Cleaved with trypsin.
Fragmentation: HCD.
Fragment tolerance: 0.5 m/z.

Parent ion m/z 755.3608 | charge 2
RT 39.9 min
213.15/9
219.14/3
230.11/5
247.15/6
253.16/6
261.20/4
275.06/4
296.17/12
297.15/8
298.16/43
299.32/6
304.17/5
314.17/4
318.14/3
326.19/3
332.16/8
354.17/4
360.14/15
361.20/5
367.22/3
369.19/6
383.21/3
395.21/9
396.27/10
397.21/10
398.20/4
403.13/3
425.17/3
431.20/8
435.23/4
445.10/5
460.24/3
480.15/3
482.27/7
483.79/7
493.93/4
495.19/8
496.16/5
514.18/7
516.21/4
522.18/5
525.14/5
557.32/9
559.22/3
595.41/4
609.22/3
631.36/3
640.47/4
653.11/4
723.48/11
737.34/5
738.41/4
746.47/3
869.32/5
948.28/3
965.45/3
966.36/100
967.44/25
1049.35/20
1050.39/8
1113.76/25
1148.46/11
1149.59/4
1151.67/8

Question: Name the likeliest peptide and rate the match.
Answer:
1. AILVM(+15.99)PDTMSMER: 99%

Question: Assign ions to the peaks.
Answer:
298.16  b3
304.17  y2
397.21  b4
398.20  b4 13C
516.21  a5
522.18  y4
557.32  y9²⁺
653.11  y5
737.34  y6-NH3
869.32  y7
948.28  y8-H2O
966.36  y8
967.44  y8 13C